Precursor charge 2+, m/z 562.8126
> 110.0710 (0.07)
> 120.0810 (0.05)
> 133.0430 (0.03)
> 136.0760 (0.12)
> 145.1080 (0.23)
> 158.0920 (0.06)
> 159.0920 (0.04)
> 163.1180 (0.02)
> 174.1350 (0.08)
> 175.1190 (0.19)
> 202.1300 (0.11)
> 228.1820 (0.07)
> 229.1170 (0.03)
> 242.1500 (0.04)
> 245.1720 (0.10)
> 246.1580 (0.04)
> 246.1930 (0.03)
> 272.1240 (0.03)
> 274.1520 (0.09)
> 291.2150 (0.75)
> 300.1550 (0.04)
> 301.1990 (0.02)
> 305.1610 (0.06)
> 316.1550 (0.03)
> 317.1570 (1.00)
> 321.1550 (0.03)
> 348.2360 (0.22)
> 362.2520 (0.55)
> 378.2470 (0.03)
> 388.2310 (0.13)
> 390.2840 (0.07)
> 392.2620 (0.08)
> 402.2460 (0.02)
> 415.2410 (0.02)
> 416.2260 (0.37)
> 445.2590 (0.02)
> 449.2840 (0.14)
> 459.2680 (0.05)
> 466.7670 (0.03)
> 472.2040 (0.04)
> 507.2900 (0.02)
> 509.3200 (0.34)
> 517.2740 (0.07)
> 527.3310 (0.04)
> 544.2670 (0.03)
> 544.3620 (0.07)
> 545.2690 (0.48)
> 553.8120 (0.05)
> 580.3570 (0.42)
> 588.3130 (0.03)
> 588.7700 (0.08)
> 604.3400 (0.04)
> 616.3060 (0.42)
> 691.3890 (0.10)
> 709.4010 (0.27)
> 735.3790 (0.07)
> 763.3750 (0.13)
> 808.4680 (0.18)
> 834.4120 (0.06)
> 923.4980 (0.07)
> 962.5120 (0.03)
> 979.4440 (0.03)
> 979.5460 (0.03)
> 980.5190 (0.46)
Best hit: [iTRAQ4plex]-GDVEAFAK[iTRAQ4plex] (very strong)
Modifications: an iTRAQ 4-plex tag on the N-terminus and an iTRAQ 4-plex tag on K8; Formula: C45[13C]6H81N11[15N]2O15; Backbone bonds with an ion: 7 of 7; Residues the ladder does not order: none
Explained peaks: [(317.1570, "b2"), (291.2150, "y1"), (362.2520, "y2"), (545.2690, "b4"), (580.3570, "y4"), (616.3060, "b5"), (416.2260, "b3"), (509.3200, "y3"), (709.4010, "y5"), (145.1080, "tag ion"), (808.4680, "y6"), (763.3750, "b6"), (388.2310, "a3"), (202.1300, "b1"), (691.3890, "y5-H2O"), (174.1350, "a1"), (923.4980, "y7"), (517.2740, "a4"), (735.3790, "a6"), (834.4120, "b7"), (120.0810, "immonium F"), (553.8120, "precursor-H2O++"), (300.1550, "internal VEA"), (229.1170, "internal VE"), (588.3130, "a5")]

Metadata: organism=Mus musculus. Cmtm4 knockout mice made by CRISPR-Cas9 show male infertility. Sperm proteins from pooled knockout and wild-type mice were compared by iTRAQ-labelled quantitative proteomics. Recorded for this sample: material: sperm; itraq mix: Cmtm4 knockout and wild type. Cleavage enzyme: trypsin. Acquired on Q Exactive.